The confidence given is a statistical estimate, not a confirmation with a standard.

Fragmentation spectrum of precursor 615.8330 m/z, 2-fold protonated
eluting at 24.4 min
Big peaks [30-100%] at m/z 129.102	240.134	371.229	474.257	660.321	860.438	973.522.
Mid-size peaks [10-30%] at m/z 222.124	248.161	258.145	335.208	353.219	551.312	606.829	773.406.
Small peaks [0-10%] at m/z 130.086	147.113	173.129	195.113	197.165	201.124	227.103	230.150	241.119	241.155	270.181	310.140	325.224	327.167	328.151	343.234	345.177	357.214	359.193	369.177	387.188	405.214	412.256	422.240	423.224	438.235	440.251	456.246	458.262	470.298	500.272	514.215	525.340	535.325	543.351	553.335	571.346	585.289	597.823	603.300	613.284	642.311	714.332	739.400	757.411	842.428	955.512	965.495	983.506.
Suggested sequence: EKISLGEPETK - 0.99
Modifications: none
Elemental formula: C53H91N13O20
Calculated mass: 1229.6503 Da
Error: +0.9 ppm
Matched intensity: 90%
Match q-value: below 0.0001
Source protein: Pyruvate-ferredoxin/flavodoxin oxidoreductase (por, A0AA86AQI5)
Protein positions: 407-417
Fragment ions: y8 at 860.438, b2-H2O at 240.134, y4 at 474.257, y9 at 973.522, y1-H2O at 129.102, y6 at 660.321, b3 at 371.229, y2 at 248.161, y7 at 773.406, prec-H2O++ at 606.829, b3-H2O at 353.219, b2 at 258.145, y10++ at 551.312, b4-H2O at 440.251, y1 at 147.113, internal PET at 328.151, b5-H2O at 553.335, y4-H2O at 456.246, b4 at 458.262, y8-H2O at 842.428, b7-H2O at 739.400, internal EP at 227.103, b5 at 571.346, b9 at 983.506, b7 at 757.411, y5 at 603.300, a2 at 230.150, y5-H2O at 585.289, y9-H2O at 955.512, y1-NH3 at 130.086, internal SLGE at 387.188, internal IS at 201.124, b9-H2O at 965.495, y3-H2O at 359.193, y6-H2O at 642.311, b2-NH3 at 241.119, internal PET-H2O at 310.140, a3 at 343.234, a5 at 543.351, internal IS-CO at 173.129

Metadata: The study covers Sulfurospirillum multivorans and Sulfurospirillum cavolei NBRC 109482. Digestion protease: trypsin. Mass spectrometer Orbitrap Fusion, fragmentation HCD.